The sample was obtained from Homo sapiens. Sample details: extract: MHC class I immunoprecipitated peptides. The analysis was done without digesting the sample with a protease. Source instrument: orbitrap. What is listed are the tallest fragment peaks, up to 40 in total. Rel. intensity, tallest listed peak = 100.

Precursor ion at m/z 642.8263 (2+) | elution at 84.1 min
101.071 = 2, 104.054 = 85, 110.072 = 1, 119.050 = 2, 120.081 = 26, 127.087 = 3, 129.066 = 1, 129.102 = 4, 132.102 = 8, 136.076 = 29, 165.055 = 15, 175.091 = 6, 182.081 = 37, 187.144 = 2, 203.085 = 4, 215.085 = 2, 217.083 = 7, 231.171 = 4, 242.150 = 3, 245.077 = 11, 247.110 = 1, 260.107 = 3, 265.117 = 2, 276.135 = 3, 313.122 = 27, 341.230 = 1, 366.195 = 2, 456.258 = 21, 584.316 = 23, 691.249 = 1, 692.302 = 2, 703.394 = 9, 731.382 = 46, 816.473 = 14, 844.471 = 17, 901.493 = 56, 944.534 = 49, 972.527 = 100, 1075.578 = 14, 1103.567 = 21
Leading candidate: RIADQFLGAMY
Estimated probability: 0.99
Mods: none
Chemical formula: C58H89N15O16S
Theoretical neutral mass: 1283.6332 Da
Error: +3.7 ppm
Backbone bonds with an ion: 8 of 10
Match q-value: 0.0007
Neutral mass: 1283.638 Da
Order not fixed by the main ion series: R1-A3
Ions assigned: 182.081 y1+ +Y; 313.122 y2+ +M; 341.230 b3+ +RIA; 456.258 b4+ +D; 584.316 b5+ +Q; 731.382 b6+ +F; 366.195 b6++; 844.471 b7+ +L; 901.493 b8+ +G; 972.527 b9+ +A; 1103.567 b10+ +M; 703.394 a6+; 816.473 a7+; 944.534 a9+; 1075.578 a10+; 129.066 int(GA); 175.091 int(AM-CO); 203.085 int(AM); 242.150 int(LGA); 260.107 int(GAM); 276.135 int(QF); 101.071 immonium Q; 104.054 immonium M; 120.081 immonium F; 136.076 immonium Y